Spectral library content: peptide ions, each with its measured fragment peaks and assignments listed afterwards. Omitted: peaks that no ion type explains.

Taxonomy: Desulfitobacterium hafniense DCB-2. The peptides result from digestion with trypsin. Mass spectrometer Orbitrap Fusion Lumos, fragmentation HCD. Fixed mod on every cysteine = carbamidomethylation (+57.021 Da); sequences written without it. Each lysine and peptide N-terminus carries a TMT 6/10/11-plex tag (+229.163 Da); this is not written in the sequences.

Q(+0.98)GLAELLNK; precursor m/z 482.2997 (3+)
BEGIN PEAKS
> 102.0553 <7> = E immonium
> 201.0876 <3> = internal-AE
> 228.1348 <1> = internal-LN
> 230.1709 <27> = cleaved tag
> 331.2192 <2> = a1
> 359.2142 <6> = b1
> 376.2772 <27> = y1
> 416.2358 <14> = b2
> 472.3093 <1> = y2-H2O
> 473.2940 <12> = y2-NH3
> 490.3206 <77> = y2
> 501.3254 <13> = a3
> 529.3203 <41> = b3
> 572.3627 <6> = a4
> 586.3782 <4> = y3-NH3
> 600.3576 <48> = b4
> 603.4049 <26> = y3
> 701.4052 <20> = a5
> 716.4894 <4> = y4
> 729.4001 <100> = b5
> 814.4895 <6> = a6
> 842.4846 <18> = b6
END PEAKS
P(correct): 0.99